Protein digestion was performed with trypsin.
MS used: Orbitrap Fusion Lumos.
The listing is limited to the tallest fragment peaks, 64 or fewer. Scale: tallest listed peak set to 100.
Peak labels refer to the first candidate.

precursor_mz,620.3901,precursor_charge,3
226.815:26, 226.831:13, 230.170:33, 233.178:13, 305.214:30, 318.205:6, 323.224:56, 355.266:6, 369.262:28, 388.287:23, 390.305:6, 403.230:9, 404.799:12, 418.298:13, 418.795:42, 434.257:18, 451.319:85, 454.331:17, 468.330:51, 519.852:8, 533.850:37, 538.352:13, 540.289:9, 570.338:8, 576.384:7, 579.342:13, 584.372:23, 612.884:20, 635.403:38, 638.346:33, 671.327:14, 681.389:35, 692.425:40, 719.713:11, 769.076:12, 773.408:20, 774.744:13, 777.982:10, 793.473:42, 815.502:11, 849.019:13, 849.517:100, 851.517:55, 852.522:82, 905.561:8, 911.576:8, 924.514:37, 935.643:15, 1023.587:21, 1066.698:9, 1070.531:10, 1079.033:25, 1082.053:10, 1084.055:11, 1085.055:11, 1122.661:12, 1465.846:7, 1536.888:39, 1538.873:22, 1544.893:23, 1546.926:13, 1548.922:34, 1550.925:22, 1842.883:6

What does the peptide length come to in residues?
9 residues in total.

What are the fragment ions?
451.319 -> y1 +K(tmtpro); 538.352 -> y2 +S; 635.403 -> y3 +P; 318.205 -> y3(2+); 692.425 -> y4 +G; 793.473 -> y5 +T; 924.514 -> y6 +M; 1023.587 -> y7 +V; 369.262 -> b1(2+) +(tmtpro)-K(tmtpro); 418.795 -> b2(2+) +V; 935.643 -> b3 +V; 468.330 -> b3(2+); 1066.698 -> b4 +M; 533.850 -> b4(2+); 584.372 -> b5(2+) +T; 612.884 -> b6(2+) +G; 305.214 -> whole tag

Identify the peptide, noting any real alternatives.
(tmtpro)-K(tmtpro)VVMTGPSK(tmtpro)
Confidence: almost certain, 99%

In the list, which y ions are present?
y1, y2, y3, y4, y5, y6 and y7.